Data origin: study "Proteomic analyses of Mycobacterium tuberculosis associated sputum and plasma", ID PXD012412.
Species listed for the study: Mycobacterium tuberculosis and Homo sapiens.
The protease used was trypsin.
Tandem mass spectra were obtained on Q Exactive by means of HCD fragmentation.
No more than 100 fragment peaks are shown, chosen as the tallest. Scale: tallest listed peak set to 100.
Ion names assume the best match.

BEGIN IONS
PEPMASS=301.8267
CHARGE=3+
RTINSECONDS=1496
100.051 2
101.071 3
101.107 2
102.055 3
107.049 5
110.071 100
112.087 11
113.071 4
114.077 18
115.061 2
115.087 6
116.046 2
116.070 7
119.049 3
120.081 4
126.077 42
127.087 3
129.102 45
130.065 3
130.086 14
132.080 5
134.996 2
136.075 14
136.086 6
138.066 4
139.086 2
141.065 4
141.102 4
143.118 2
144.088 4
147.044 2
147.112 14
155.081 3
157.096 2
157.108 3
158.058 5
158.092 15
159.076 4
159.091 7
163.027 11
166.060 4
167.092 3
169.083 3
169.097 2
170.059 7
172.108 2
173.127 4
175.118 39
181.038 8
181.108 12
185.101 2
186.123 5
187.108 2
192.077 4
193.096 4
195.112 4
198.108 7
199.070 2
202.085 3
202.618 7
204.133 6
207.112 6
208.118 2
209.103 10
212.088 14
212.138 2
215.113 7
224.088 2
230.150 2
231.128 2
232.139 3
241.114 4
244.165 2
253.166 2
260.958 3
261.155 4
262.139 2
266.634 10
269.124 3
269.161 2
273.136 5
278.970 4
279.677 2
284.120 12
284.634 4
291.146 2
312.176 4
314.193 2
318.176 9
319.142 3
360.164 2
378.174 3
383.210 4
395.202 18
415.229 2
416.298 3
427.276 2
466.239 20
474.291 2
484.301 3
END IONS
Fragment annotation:
101.107  a1
110.071  imm H
112.087  imm R-NH3
129.102  b2 2+
157.108  y1-H2O
158.092  y1-NH3
175.118  y1
202.618  b3 2+
231.128  b4 2+
312.176  y2
Proposed peptides: {"KKM(+15.99)GMHR": "35%"}